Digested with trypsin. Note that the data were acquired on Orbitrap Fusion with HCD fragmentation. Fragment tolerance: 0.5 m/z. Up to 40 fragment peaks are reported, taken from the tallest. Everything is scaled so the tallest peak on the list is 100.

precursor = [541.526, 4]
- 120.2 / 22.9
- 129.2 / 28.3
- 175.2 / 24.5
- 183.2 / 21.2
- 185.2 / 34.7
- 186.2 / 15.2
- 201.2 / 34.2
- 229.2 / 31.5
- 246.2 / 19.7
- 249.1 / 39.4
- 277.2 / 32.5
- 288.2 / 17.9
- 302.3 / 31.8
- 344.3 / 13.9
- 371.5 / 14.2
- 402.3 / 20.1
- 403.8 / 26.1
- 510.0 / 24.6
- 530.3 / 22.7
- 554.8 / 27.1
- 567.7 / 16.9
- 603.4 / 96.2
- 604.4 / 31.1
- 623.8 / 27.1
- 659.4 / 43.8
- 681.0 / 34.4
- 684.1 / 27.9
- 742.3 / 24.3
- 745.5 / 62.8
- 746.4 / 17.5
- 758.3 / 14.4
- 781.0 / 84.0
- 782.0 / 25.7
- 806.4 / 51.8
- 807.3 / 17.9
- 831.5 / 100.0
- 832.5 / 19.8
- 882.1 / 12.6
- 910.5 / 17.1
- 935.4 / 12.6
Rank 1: LDDGTTAESTRNNGKPALFR
Confidence in the match: almost certain, 99%
Could also be: none in contention
Chemical formula: C90H147N29O33
Monoisotopic mass: 2162.0716 Da
Observed mass: 2162.075 Da
Stretches of unproven order: T6-A7, S9-F19
Peak labels: 831.5 is y15++ | 603.4 is y5 or b6 | 781.0 is y14++ or b15++ | 745.5 is y13++ | 681.0 is y12++ | 201.2 is a2 | 302.3 is y5++ or b6++ | 229.2 is b2 | 684.1 is y19+++ | 554.8 is y15+++ | 175.2 is y1 | 120.2 is immonium F | 402.3 is b8++ | 910.5 is y17++ | 344.3 is b3 | 882.1 is y16++